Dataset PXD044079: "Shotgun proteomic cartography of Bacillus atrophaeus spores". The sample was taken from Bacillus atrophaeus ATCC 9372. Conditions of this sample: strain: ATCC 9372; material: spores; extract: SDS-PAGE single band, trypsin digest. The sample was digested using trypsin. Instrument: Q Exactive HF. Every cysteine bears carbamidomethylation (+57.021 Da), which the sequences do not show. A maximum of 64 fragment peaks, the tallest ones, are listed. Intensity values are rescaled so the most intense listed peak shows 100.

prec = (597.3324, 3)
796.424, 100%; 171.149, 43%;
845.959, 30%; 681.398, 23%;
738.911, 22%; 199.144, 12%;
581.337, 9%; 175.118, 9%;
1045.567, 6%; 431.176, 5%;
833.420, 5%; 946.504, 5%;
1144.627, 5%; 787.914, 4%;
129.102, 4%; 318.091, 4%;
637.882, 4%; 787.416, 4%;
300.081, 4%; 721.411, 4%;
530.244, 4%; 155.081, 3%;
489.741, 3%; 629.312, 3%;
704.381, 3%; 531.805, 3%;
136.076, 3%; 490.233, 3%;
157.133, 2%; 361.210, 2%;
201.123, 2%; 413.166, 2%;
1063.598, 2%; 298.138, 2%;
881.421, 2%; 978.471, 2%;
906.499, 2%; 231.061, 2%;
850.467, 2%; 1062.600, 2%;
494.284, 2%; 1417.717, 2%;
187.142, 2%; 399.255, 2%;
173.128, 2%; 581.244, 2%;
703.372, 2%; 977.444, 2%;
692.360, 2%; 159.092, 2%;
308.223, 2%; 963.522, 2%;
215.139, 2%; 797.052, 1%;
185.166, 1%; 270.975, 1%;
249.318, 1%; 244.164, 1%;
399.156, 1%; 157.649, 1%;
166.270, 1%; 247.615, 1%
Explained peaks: imm Y (136.076) | a2 (171.149) | internal SI-CO (173.128) | y1 (175.118) | b2 (199.144) | internal SI (201.123) | internal DD (231.061) | internal DDS-H2O (300.081) | internal DDS (318.091) | y5^2+ (361.210) | internal DDSI (431.176) | y3 (494.284) | y8^2+ (531.805) | y9^2+ (581.337) | b6 (629.312) | y10^2+ (637.882) | y11^2+ (681.398) | y5-NH3 (704.381) | y5 (721.411) | y12^2+ (738.911) | y13-H2O^2+ (787.416) | y13-NH3^2+ (787.914) | y13^2+ (796.424) | y6-NH3 (833.420) | y14^2+ (845.959) | y7-NH3 (946.504) | y8-NH3 (1045.567) | y8 (1062.600) | y8 isotope (1063.598)
Best hit: VVDDSIVVIENIYRR, 99%
PTMs: none; Formula: C79H132N22O25; Calculated monoisotopic mass: 1788.9734 Da; Error: +1.1 ppm; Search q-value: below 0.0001; Source protein: Transporter involved in surfactin self-resistance (BATR1942_00890, A0ABM5LTE9); Precursor neutral mass: 1788.975 Da; Stretches of unproven order: V8-E10, N11-I12, Y13-R14